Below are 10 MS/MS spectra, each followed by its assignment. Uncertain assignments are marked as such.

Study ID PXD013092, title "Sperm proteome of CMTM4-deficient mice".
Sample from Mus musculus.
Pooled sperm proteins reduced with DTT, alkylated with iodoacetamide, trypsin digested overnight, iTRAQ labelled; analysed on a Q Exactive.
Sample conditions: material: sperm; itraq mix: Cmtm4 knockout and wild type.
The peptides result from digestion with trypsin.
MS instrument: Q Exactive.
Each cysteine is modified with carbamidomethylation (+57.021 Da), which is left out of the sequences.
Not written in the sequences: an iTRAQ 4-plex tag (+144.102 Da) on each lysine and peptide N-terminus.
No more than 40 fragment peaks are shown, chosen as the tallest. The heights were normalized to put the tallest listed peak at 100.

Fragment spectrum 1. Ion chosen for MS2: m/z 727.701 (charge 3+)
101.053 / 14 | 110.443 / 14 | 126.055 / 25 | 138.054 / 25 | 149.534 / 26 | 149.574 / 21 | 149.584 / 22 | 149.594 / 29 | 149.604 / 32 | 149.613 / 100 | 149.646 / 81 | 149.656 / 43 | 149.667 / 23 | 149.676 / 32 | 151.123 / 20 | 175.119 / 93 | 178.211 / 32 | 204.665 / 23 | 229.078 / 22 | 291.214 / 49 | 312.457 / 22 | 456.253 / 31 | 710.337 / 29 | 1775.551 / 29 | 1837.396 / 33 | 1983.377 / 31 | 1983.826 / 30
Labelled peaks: none
Interpretation: none found

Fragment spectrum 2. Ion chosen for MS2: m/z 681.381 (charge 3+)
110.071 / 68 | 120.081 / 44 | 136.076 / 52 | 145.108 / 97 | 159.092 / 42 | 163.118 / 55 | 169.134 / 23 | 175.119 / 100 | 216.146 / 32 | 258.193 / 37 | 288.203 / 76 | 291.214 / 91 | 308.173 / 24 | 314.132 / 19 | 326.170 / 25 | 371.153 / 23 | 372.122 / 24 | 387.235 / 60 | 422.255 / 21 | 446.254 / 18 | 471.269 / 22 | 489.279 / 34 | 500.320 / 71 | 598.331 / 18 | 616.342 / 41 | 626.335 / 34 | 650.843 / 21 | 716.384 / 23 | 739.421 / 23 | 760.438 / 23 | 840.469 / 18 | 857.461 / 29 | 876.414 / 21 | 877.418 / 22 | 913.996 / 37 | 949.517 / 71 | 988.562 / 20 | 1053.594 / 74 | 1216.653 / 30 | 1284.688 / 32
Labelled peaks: none
Interpretation: unidentified

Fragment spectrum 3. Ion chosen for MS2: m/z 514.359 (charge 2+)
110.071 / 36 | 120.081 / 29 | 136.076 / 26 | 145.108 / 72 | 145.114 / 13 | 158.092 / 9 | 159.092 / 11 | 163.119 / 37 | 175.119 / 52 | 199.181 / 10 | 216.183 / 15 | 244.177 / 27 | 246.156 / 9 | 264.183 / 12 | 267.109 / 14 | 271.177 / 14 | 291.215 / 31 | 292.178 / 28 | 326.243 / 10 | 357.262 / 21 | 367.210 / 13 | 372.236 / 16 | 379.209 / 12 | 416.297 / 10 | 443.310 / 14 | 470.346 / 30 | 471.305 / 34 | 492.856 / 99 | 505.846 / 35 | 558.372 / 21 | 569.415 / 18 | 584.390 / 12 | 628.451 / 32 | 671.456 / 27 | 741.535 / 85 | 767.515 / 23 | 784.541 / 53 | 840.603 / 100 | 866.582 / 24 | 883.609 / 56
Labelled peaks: 291.22 y1 | 558.37 y4 | 671.46 y5 | 784.54 y6 | 244.18 b1 | 357.26 b2 | 470.35 b3 | 443.31 y3-H2O | 271.18 y4-NH3(2+) | 767.52 y6-NH3 | 216.18 a1 | 505.85 precursor-NH3(2+) | 145.11 cleaved tag
Interpretation: VILPGLK
Conf.: very low

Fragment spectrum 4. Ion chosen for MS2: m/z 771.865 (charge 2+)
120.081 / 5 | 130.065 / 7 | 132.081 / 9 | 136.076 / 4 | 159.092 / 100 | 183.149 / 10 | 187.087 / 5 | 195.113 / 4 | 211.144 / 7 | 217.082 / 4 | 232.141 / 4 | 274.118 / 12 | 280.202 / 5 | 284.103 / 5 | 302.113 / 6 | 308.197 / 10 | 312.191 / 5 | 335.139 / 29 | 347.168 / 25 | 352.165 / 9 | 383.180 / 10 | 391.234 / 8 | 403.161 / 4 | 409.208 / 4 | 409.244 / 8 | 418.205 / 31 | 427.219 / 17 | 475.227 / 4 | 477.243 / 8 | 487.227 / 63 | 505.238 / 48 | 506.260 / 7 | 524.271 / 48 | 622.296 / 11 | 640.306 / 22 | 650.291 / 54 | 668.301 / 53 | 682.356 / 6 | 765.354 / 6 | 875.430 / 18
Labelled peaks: none
Interpretation: no reliable match

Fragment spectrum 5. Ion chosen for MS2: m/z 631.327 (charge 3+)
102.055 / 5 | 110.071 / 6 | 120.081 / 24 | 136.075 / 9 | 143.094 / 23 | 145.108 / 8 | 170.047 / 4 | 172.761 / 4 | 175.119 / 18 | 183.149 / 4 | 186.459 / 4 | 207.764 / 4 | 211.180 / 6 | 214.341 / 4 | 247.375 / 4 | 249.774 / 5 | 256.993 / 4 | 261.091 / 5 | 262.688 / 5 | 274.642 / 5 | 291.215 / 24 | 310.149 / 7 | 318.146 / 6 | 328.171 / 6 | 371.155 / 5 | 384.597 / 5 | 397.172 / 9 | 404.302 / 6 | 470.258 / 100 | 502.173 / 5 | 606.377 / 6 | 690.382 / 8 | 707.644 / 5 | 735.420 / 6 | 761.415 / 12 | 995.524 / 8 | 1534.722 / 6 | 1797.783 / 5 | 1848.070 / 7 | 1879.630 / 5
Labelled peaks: none
Interpretation: unidentified

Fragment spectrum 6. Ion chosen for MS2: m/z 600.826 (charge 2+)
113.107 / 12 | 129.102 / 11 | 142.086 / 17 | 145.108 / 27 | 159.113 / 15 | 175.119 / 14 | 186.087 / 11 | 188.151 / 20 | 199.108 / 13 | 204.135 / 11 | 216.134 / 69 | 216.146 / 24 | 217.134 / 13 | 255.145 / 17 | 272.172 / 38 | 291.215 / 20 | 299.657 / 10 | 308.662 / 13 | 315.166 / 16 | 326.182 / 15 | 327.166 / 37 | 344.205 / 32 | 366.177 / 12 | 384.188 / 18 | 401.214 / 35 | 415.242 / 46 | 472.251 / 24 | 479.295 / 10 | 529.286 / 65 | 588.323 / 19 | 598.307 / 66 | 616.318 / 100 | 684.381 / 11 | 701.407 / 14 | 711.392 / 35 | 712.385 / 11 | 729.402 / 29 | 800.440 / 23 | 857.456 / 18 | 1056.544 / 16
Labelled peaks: none
Interpretation: no reliable match

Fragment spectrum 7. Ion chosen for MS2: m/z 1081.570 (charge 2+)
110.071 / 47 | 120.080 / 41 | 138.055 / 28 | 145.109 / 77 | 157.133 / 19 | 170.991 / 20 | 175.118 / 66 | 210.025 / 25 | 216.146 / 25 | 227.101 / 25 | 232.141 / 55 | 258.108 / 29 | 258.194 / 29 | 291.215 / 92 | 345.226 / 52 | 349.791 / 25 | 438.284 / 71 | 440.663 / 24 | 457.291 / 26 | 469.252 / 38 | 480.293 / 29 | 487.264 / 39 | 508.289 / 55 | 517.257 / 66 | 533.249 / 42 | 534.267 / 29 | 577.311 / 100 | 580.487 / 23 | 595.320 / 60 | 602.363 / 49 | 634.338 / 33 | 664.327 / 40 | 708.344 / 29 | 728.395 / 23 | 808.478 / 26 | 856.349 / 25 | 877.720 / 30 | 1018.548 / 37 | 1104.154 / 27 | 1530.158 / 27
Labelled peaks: none
Interpretation: none found

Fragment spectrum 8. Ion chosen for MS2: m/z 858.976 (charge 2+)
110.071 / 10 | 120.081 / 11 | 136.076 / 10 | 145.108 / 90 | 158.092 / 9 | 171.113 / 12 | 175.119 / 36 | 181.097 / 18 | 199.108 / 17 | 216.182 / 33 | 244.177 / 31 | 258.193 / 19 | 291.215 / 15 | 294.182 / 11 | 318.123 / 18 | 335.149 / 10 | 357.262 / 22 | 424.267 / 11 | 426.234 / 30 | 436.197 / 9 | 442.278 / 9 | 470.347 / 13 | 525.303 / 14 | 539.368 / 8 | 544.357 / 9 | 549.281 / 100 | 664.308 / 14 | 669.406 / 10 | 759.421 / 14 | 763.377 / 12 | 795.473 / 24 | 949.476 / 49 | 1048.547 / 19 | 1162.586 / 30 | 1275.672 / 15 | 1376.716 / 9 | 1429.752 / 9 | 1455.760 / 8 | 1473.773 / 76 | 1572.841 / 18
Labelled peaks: none
Interpretation: none found

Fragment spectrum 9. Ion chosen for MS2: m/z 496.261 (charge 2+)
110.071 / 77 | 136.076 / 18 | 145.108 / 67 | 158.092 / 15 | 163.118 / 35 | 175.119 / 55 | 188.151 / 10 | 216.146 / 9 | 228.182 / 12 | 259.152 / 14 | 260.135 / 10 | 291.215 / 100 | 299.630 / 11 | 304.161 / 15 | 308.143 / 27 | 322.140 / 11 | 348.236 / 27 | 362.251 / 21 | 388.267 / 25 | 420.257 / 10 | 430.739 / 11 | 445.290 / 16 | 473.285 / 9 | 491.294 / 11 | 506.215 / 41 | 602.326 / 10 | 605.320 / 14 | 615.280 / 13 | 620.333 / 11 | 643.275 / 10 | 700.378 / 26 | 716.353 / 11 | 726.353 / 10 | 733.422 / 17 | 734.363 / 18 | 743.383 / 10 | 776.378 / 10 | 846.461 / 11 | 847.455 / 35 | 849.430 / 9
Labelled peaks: 175.12 y1 | 304.16 y2 | 776.38 y6 | 216.15 b1 | 158.09 y1-NH3 | 188.15 a1 | 145.11 cleaved tag
Interpretation: ALTEEER
Conf.: low

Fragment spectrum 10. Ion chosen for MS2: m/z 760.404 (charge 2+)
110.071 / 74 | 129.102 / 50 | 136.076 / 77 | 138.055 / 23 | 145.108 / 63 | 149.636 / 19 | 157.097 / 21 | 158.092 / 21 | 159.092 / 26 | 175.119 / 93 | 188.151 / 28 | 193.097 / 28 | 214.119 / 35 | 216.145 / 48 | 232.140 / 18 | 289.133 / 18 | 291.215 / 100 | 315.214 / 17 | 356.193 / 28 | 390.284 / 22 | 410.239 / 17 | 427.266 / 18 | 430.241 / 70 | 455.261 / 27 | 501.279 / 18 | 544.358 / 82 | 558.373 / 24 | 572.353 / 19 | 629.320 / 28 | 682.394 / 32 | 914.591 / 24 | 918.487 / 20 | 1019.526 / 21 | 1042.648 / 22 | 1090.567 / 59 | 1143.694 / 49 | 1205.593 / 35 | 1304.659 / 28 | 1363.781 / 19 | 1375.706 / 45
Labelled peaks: none
Interpretation: no confident match